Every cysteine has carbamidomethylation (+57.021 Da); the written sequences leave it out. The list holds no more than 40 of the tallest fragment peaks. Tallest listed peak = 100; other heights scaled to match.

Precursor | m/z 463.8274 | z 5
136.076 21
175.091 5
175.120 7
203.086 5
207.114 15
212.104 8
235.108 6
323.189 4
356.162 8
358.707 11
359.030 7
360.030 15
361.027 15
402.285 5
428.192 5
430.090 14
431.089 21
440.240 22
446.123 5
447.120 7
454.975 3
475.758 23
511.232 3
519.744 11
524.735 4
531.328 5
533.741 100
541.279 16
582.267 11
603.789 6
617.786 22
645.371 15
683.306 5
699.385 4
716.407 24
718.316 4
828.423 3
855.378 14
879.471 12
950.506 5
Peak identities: imm Y (136.076), int AM-CO (175.091), y1 (175.120), int AM (203.086), int AY-CO (207.114), int PN (212.104), int AY (235.108), y5++ (323.189), b9+++ (356.162), y6++ (358.707), y3 (402.285), b7++ (428.192), y7++ (440.240), y8++ (475.758), int PNPAM (511.232), b9-H2O++ (524.735), y4 (531.328), b9++ (533.741), y9++ (541.279), b10++ (582.267), b11++ (617.786), y5 (645.371), b12++ (683.306), y6-NH3 (699.385), y6 (716.407), b6 (718.316), b7 (855.378), y7 (879.471), y8 (950.506)
Shortlist:
- GPYREDHPNPAMAYANEVKR, 0.99
Modified residues: none | Chemical formula: C100H151N31O31S | Precursor mass error: +4.0 ppm | Intensity explained: 78% | Bond coverage: 12 of 19 | Protein: 5-phosphohydroxy-L-lysine phospho-lyase (PHYKPL, Q8IUZ5) | Location: 176-195 | Observed mass: 2314.101 Da | Order not shown by the fragments: G1-D6, P8-N9, V18-K19

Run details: Material from Homo sapiens was analysed. Digest: trypsin. Tandem mass spectra were obtained by HCD.